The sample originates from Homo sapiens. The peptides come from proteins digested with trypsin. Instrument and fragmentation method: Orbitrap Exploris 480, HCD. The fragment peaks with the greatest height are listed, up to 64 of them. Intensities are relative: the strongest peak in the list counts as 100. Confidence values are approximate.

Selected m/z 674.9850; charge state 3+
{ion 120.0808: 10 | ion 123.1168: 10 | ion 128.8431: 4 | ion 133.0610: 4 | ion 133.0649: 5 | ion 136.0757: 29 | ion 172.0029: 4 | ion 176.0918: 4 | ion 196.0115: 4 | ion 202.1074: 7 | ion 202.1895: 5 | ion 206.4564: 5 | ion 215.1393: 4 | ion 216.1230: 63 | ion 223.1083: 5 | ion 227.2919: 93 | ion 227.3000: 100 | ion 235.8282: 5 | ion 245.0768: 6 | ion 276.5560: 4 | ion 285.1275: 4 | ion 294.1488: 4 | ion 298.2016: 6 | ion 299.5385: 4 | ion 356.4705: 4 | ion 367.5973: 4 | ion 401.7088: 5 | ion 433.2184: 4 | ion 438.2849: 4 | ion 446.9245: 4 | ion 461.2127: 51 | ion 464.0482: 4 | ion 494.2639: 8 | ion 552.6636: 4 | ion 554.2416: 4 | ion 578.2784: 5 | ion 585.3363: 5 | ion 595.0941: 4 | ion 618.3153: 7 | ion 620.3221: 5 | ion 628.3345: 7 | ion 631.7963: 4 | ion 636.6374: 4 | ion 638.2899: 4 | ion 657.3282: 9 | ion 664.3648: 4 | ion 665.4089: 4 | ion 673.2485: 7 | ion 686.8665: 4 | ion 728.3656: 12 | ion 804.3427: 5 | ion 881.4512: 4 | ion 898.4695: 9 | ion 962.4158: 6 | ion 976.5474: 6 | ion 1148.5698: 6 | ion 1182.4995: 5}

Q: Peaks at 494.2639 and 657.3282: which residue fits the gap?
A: The gap is 163.0643, which matches tyrosine (Y), residue mass 163.0633.

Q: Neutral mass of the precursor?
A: Taking the proton mass 1.00728 off the m/z and then multiplying by 3 gives 2021.933 Da.

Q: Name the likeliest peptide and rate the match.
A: EDAVEM[Oxidation]LASYGLAYSLM[Oxidation]K
Confidence in the match: 99%

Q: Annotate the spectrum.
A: immonium Y = 136.0757 | y6 = 728.3656 | y8 = 898.4695 | y5 = 657.3282 | y4 = 494.2639 | b6-H2O = 673.2485 | b9 = 962.4158 | y10 = 1148.5698 | b2 = 245.0768 | b11 = 1182.4995 | b7 = 804.3427 | y8-NH3 = 881.4512 | y6-CH4SO = 664.3648 | y2 = 294.1488

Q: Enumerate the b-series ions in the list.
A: b2, b7, b9 and b11.

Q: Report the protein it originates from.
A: Mineralization regulator ANKH (ANKH, Q9HCJ1), residues 43 to 60.